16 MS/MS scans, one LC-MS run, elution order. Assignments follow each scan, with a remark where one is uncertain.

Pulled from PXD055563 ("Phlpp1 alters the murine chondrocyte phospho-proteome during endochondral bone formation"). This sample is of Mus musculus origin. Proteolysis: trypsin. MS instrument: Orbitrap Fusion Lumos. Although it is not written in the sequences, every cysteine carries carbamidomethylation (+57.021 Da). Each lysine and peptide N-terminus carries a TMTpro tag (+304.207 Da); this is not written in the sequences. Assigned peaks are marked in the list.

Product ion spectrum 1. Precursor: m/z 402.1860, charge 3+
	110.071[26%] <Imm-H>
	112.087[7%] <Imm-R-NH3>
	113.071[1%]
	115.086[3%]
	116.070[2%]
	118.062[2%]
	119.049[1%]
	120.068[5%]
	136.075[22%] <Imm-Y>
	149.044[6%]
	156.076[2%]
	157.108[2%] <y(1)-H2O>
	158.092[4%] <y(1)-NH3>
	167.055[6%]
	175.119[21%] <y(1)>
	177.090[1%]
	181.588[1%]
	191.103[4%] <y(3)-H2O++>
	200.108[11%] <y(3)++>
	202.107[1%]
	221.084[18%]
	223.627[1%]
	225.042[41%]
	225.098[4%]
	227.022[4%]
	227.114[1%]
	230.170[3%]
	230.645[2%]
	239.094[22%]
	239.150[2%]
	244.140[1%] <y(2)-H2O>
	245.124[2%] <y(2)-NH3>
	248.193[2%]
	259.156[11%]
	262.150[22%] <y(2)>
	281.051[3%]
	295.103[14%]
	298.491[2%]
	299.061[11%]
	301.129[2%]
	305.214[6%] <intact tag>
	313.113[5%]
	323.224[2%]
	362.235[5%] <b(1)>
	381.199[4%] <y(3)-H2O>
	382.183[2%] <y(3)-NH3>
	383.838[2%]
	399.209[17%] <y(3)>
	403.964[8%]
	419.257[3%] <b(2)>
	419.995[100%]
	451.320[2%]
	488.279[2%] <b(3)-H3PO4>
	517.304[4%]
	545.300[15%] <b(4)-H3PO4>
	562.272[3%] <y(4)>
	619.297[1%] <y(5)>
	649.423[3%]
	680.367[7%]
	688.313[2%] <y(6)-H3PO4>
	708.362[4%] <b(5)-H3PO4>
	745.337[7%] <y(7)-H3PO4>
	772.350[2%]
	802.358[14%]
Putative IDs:
1. GGS[+79.9663]GYHSR [very high, 99%]
Backbone bonds with an ion: 7 of 7; Species: Mus musculus

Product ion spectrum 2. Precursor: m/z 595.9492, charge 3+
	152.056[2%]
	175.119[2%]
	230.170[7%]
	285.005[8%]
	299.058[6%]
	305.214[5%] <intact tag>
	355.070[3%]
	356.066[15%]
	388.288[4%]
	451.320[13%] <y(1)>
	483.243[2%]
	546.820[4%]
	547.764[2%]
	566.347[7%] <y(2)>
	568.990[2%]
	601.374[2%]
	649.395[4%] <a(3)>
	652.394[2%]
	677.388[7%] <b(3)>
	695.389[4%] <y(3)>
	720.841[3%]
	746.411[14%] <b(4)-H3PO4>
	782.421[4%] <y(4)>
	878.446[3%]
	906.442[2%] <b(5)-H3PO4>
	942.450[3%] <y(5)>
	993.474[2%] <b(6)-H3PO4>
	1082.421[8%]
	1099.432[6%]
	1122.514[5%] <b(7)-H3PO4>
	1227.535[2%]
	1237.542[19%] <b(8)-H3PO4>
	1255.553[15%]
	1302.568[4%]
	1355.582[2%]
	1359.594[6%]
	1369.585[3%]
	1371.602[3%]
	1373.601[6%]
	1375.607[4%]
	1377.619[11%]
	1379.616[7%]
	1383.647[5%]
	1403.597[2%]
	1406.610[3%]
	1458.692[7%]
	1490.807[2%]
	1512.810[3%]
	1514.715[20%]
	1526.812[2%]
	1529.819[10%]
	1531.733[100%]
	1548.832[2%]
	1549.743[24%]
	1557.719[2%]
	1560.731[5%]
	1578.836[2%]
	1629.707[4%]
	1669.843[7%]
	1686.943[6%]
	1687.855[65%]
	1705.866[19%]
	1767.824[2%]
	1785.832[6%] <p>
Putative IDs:
1. RSES[+79.9663]CSEDK [high, 95%]
2. RS[+79.9663]ESCSEDK [very low, 5%]
The peaks do not settle the modification site.
Backbone bonds with an ion: 6 of 8; Species: Mus musculus

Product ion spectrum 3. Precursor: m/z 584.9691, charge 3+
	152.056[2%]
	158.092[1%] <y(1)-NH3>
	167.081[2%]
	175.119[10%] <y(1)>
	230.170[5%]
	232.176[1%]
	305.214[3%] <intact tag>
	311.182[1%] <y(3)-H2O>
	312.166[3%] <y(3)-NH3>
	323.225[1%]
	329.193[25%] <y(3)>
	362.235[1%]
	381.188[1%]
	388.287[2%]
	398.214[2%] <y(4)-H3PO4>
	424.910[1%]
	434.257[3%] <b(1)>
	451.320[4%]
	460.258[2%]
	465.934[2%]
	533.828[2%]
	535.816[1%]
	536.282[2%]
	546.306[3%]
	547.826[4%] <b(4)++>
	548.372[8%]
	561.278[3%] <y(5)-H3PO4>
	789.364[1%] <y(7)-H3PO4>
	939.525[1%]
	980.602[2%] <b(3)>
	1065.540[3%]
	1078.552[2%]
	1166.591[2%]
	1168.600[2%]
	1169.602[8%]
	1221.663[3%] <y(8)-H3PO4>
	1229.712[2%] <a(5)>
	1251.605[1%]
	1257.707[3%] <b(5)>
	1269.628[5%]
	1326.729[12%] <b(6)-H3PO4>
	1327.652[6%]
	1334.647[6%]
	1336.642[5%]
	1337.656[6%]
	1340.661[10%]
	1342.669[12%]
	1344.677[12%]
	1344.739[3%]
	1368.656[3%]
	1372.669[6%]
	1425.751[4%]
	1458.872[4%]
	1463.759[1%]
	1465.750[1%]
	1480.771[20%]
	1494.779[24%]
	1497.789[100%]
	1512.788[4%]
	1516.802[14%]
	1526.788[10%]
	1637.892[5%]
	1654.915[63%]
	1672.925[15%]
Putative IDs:
1. EKNNYS[+79.9663]PGR [very high, 99%]
Backbone bonds with an ion: 6 of 8; Species: Mus musculus

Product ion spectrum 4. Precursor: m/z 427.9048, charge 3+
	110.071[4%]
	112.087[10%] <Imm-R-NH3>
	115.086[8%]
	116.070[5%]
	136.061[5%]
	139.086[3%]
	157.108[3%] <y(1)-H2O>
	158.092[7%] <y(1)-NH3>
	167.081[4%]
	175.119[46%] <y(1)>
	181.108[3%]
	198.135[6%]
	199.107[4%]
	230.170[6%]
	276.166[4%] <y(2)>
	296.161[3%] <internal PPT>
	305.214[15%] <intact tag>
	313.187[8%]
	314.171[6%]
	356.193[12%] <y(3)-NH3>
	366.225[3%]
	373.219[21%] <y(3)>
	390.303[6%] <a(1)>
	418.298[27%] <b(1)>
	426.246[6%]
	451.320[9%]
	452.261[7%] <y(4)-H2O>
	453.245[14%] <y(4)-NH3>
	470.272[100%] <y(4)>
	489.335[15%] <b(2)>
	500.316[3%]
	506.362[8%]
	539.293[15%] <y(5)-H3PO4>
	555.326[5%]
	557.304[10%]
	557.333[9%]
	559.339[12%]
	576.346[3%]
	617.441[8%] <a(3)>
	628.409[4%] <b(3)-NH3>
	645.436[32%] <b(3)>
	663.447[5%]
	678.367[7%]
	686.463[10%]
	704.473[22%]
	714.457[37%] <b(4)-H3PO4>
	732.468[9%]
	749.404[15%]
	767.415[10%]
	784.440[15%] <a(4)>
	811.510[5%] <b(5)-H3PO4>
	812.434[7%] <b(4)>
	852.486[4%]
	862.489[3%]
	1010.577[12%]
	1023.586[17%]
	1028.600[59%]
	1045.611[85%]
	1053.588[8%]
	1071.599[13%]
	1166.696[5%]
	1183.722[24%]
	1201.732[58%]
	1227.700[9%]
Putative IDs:
1. LARS[+79.9663]PPTR [very high, 99%]
Backbone bonds with an ion: 7 of 7; Species: Mus musculus

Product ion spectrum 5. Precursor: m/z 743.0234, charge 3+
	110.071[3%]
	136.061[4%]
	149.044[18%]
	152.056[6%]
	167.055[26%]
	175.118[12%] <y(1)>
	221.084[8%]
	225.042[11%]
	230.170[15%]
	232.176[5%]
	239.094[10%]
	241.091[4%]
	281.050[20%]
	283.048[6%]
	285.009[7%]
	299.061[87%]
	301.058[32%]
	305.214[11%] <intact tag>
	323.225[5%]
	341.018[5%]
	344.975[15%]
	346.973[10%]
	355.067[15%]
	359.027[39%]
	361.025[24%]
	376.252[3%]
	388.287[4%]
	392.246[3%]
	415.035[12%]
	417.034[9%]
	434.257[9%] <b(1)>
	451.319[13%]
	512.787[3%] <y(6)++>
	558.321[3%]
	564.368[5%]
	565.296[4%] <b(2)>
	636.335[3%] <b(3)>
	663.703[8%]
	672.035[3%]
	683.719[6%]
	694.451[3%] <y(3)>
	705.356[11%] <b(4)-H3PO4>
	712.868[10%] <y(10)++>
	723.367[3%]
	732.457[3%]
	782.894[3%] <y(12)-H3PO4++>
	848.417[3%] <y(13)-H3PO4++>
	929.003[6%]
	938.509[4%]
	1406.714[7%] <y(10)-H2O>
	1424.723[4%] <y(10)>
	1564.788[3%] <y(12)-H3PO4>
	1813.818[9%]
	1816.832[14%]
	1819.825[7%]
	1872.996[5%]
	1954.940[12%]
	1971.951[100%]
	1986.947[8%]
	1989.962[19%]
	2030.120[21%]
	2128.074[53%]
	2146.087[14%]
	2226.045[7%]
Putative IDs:
1. EMAS[+79.9663]PSSESNESKR [high, 85%]
Backbone bonds with an ion: 7 of 13; Species: Mus musculus

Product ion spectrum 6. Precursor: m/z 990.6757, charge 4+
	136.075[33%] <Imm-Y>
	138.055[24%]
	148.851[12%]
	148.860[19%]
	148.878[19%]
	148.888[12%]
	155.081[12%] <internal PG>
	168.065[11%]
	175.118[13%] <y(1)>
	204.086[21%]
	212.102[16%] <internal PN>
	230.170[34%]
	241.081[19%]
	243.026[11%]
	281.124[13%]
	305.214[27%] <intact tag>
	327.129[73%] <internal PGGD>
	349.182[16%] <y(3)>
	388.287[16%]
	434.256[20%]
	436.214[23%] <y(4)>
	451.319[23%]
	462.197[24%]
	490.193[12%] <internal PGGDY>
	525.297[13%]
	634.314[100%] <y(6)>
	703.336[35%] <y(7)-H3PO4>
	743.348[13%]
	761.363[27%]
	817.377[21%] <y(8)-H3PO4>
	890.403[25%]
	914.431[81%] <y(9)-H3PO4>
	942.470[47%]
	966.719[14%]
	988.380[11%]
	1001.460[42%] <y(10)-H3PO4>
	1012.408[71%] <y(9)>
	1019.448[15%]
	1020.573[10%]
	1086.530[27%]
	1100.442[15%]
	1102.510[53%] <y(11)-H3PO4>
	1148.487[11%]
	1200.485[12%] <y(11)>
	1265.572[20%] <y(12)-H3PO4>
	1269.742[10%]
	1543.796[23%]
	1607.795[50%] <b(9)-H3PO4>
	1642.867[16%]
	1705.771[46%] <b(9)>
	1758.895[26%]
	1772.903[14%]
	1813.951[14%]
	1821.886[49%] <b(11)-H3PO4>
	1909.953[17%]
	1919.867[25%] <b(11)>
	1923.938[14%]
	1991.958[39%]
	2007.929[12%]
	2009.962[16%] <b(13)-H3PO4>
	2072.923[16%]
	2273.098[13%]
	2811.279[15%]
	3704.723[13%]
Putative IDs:
1. HKSGS[+79.9663]M[+15.9949]EEDVDTSPGGDYYTSPNS[+79.9663]PTSSSR [low, 50%]
2. HKS[+79.9663]GSM[+15.9949]EEDVDTSPGGDYYTSPNS[+79.9663]PTSSSR [low, 40%]
The peaks do not settle the modification site.
Species: Mus musculus

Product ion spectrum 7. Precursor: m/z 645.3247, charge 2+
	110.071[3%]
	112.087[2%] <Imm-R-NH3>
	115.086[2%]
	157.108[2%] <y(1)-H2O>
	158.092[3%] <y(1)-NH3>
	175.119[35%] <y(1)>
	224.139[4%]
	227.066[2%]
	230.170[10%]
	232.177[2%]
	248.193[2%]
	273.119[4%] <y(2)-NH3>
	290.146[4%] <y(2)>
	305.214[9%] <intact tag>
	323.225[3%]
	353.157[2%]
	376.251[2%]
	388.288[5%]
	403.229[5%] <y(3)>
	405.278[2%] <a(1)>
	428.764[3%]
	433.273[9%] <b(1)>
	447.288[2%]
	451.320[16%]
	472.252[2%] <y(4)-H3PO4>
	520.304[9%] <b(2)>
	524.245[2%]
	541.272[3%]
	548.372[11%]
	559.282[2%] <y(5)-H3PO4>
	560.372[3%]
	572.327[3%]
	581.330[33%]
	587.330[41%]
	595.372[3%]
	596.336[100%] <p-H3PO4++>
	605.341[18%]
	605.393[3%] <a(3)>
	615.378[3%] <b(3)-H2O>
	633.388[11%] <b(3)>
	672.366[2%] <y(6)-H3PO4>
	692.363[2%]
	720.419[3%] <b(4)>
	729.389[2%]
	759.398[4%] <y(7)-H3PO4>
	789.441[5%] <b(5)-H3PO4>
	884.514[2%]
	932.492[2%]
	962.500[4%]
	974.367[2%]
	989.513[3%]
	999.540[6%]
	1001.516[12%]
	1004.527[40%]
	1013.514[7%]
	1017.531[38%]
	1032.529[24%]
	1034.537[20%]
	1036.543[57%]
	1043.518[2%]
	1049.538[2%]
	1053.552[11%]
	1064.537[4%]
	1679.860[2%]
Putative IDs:
1. QSLSS[+79.9663]IDR [very high, 98%]
Backbone bonds with an ion: 7 of 7; Species: Mus musculus

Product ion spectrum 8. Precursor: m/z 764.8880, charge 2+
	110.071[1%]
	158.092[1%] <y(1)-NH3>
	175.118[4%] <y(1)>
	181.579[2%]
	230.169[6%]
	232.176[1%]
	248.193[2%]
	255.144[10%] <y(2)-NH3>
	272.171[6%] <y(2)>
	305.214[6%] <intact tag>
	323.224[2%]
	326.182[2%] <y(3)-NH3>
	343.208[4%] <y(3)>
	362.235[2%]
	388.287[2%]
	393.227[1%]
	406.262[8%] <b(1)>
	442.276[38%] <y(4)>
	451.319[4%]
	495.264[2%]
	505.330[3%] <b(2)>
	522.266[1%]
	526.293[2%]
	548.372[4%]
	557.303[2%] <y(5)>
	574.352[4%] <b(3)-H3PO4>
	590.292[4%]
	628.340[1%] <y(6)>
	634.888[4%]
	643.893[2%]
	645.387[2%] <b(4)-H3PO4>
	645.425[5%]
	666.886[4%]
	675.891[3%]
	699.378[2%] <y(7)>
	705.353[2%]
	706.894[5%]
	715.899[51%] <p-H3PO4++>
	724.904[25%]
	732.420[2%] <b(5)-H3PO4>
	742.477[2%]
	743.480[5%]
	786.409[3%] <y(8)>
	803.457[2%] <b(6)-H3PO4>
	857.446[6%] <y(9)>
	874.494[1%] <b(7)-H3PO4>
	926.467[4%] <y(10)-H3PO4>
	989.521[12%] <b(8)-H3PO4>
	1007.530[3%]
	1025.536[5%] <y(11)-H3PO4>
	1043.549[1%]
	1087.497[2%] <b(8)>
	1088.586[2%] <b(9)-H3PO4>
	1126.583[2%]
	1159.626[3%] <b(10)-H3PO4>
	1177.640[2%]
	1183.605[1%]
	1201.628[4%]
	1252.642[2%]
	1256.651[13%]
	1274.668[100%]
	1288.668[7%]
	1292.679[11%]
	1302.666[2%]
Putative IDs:
1. TVS[+79.9663]ASAADVAPR [very high, 99%]
Backbone bonds with an ion: 11 of 11; Species: Mus musculus

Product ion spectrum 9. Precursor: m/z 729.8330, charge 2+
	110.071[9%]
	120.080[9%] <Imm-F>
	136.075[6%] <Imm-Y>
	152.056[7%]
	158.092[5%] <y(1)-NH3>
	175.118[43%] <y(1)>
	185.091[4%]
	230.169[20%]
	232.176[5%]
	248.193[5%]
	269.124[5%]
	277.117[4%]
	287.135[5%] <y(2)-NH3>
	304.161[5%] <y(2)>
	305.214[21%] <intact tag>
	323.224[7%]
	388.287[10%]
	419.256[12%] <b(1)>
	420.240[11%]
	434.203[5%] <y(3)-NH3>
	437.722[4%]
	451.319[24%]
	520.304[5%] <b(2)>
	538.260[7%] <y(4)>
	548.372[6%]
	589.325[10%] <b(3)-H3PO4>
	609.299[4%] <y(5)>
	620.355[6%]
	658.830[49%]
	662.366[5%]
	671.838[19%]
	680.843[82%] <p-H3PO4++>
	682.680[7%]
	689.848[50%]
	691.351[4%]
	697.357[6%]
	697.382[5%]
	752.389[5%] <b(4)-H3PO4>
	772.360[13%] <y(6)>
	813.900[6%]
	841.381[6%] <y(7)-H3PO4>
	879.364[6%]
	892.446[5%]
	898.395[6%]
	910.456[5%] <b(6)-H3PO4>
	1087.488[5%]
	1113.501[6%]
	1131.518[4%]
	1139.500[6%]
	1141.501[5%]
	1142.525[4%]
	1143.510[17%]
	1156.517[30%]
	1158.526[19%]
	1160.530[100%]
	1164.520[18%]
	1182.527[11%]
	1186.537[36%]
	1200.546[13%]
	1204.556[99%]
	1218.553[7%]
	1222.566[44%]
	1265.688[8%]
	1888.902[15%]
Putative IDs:
1. NTS[+79.9663]YASFER [very high, 99%]
Backbone bonds with an ion: 7 of 8; Species: Mus musculus

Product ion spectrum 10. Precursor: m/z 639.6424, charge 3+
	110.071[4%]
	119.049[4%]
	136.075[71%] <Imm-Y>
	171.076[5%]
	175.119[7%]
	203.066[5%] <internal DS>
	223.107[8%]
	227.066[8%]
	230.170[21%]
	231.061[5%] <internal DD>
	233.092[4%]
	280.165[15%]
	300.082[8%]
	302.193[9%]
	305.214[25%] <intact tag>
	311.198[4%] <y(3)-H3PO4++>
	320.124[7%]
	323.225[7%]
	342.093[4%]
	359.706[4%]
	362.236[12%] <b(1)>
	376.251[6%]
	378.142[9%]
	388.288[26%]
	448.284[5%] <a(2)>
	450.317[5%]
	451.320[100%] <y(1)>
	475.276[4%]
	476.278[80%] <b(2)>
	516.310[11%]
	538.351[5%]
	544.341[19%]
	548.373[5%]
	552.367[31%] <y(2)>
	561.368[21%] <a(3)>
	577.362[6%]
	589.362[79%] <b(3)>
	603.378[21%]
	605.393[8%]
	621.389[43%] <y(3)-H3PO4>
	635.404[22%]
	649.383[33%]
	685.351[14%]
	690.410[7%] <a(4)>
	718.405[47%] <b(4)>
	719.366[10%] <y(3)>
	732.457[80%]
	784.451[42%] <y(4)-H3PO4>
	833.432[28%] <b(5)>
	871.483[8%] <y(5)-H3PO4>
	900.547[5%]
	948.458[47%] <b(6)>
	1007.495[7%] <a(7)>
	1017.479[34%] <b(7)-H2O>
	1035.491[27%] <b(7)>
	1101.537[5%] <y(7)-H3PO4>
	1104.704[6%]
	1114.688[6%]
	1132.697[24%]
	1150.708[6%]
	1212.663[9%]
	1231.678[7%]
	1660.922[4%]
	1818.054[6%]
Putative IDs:
1. GNLEDDSYS[+79.9663]TK [very high, 98%]
Backbone bonds with an ion: 10 of 10; Species: Mus musculus

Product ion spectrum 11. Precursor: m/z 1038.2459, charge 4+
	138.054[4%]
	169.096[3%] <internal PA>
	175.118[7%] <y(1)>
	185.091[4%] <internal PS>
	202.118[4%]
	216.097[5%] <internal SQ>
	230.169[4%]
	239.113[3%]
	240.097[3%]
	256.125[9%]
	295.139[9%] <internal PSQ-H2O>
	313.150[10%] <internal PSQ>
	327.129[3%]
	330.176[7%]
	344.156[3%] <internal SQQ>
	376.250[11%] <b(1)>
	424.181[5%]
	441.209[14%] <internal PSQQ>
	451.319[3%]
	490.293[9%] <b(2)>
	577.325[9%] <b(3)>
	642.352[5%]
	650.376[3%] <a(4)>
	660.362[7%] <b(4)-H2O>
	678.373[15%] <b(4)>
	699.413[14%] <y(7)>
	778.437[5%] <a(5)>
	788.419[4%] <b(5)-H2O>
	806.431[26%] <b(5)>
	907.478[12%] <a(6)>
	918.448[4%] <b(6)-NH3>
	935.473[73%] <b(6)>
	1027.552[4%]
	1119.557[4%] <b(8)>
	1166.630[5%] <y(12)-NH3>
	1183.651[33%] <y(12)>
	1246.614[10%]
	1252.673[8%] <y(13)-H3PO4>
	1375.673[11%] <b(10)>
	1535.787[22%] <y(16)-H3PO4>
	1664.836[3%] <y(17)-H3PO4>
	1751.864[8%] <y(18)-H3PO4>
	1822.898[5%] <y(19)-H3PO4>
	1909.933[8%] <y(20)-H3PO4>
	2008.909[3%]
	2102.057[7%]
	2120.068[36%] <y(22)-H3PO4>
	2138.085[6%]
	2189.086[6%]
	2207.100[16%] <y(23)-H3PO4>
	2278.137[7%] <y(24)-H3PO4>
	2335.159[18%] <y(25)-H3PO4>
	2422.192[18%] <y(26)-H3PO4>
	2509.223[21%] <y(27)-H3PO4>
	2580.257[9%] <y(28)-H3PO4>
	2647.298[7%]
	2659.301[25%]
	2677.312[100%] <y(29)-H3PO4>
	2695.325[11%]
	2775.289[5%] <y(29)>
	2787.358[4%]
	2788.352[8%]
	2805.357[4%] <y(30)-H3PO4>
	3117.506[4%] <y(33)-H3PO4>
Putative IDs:
1. ANSTQEPSQQPASSGASPLSASEGPES[+79.9663]PGSSRPSVAGLR [very high, 99%]
Backbone bonds with an ion: 11 of 38; Species: Mus musculus

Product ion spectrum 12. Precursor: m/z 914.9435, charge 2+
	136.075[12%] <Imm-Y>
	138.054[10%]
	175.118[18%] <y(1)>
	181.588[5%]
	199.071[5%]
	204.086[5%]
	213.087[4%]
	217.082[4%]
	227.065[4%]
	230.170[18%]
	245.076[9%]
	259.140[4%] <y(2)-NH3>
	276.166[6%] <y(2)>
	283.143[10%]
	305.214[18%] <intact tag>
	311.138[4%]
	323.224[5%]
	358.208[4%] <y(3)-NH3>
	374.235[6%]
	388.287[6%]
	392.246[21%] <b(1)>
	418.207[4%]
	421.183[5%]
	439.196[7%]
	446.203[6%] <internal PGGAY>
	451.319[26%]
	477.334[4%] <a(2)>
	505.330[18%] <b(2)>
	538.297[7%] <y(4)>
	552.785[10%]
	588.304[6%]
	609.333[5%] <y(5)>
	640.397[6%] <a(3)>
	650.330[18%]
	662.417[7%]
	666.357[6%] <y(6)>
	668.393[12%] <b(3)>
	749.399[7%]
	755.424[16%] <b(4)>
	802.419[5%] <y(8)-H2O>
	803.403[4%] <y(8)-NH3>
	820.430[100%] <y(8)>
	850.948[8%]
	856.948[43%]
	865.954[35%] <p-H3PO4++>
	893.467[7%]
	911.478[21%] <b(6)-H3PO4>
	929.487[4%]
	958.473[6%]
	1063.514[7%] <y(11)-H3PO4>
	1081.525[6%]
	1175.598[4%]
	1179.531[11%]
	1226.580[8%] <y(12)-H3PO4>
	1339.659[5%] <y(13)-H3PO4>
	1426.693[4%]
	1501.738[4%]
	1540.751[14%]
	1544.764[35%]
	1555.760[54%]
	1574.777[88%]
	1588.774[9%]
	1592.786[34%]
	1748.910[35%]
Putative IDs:
1. SLYSSS[+79.9663]PGGAYVTR [moderate, 80%]
2. SLYSS[+79.9663]SPGGAYVTR [very low, 20%]
The peaks do not settle the modification site.
Species: Mus musculus

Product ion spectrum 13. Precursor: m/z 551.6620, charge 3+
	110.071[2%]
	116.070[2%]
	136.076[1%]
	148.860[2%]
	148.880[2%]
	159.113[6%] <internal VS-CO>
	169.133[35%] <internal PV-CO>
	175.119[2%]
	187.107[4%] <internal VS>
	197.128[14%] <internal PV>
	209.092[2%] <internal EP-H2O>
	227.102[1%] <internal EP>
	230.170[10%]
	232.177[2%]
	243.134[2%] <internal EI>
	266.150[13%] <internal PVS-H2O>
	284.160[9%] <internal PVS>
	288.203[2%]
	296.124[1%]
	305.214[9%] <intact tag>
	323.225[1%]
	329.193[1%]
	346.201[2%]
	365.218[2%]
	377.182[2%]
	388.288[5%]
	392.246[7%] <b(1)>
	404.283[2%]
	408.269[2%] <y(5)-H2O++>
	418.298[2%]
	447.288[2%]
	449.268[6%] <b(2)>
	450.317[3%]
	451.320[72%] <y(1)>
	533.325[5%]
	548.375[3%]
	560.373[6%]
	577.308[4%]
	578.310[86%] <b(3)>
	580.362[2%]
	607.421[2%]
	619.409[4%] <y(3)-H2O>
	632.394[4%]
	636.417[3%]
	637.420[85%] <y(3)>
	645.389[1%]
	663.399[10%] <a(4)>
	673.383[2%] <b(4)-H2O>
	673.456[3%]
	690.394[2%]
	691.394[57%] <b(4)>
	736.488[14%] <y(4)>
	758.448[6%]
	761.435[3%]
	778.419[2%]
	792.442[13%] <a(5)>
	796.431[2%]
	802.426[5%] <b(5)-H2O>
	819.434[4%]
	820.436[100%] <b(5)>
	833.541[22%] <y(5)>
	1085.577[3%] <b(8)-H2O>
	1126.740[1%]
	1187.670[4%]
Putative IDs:
1. SGEIEPVSVK [very high, 99%]
Backbone bonds with an ion: 8 of 9

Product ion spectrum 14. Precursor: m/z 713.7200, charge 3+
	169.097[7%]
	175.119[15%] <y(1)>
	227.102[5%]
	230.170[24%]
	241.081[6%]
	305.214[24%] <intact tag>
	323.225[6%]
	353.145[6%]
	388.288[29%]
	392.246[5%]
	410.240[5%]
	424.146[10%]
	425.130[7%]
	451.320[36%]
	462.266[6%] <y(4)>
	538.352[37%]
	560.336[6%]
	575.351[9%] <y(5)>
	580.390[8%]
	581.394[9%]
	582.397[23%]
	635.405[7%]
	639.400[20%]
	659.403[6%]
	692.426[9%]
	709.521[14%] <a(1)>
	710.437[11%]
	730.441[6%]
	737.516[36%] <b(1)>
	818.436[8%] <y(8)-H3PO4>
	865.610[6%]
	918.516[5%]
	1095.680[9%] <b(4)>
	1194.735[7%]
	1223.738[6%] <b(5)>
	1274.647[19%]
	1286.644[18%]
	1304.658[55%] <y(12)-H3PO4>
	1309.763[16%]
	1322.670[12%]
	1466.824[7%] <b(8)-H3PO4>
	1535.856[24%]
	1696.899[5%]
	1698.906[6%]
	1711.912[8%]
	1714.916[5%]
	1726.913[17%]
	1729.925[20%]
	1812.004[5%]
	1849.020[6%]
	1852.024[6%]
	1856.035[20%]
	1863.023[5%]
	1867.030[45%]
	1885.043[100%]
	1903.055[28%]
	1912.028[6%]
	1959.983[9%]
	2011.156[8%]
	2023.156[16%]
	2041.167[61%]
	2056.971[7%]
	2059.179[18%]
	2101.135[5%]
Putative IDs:
1. KPFNQSSS[+79.9663]LSSLR [very low, 35%]
2. KPFNQS[+79.9663]SSLSSLR [very low, 35%]
3. KPFNQSS[+79.9663]SLSSLR [very low, 30%]
The peaks do not settle the modification site.
Species: Mus musculus

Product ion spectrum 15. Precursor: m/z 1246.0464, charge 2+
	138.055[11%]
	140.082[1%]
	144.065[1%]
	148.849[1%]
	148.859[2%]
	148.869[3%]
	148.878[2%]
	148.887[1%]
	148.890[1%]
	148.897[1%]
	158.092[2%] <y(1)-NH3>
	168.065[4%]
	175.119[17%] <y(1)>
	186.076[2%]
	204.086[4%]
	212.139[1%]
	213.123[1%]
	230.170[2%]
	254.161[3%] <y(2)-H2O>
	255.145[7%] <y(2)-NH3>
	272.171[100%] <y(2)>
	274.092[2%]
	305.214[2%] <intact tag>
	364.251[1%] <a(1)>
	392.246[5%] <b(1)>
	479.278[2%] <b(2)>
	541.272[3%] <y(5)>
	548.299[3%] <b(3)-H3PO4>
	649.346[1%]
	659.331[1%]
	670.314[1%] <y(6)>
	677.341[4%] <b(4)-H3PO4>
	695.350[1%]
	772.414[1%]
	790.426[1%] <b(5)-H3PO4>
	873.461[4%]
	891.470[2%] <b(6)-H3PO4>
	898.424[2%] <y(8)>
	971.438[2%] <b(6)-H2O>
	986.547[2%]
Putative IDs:
1. SSS[+79.9663]EITLSECDVEEPGDPR [moderate, 80%]
2. SSSEIT[+79.9663]LSECDVEEPGDPR [very low, 10%]
The peaks do not settle the modification site.
Species: Mus musculus

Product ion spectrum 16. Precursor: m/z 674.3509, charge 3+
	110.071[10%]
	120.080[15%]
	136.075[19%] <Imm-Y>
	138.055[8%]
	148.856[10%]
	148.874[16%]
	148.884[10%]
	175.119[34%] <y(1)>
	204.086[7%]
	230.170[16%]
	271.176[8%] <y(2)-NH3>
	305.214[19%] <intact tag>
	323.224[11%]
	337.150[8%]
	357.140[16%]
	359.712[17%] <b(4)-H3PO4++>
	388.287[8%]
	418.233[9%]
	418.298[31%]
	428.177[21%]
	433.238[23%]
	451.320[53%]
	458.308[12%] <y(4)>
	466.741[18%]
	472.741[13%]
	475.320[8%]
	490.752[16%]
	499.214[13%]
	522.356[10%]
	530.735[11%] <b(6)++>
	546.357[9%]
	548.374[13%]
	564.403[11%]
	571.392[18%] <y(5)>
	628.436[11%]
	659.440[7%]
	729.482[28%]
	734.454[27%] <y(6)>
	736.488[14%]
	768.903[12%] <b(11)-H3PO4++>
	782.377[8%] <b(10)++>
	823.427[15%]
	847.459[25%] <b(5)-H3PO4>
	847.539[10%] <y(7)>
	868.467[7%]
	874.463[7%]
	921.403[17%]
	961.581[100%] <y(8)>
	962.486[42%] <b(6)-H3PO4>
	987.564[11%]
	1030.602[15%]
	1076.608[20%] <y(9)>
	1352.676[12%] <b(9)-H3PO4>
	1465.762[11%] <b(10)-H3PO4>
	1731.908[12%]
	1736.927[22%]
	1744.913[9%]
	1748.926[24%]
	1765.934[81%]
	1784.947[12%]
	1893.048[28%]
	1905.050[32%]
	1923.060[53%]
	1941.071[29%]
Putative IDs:
1. RTSS[+79.9663]EDNLYLAVLR [low, 55%]
2. RTS[+79.9663]SEDNLYLAVLR [very low, 30%]
3. RT[+79.9663]SSEDNLYLAVLR [very low, 10%]
The peaks do not settle the modification site.
Species: Mus musculus